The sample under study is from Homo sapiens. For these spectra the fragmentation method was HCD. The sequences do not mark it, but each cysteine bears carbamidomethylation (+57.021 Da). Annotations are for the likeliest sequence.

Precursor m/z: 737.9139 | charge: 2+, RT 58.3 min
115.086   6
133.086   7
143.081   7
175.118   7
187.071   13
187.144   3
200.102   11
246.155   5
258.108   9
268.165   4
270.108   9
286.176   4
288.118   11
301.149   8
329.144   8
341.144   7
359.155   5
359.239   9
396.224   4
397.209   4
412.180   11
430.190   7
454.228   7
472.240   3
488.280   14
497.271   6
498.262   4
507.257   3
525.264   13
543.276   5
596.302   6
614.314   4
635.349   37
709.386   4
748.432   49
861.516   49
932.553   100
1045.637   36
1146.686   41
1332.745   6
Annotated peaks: {"y1": 175.118, "y2": 246.155, "y3": 359.239, "y4": 488.280, "y5": 635.349, "y6": 748.432, "y7": 861.516, "y8": 932.553, "y9": 1045.637, "y10": 1146.686, "y12": 1332.745, "b2": 143.081, "b3": 200.102, "b4": 329.144, "b5": 430.190, "b6": 543.276, "b7": 614.314, "b5-H2O": 412.180, "b6-H2O": 525.264, "b7-H2O": 596.302, "b8-H2O": 709.386, "a2": 115.086, "a4": 301.149, "GE internal": 187.071, "AGE internal": 258.108, "TIA-H2O internal": 268.165, "GET-H2O internal": 270.108, "TIA internal": 286.176, "GET internal": 288.118, "AGET internal": 359.155}
ID: AAGETIALLFELAR (99%)
Modified residues: none | Formula: C67H111N17O20 | Error: -4.0 ppm | Share of listed intensity explained: 91% | Bond coverage: 12 of 13 | Protein's organism: Homo sapiens | Residues whose order the peaks leave open: none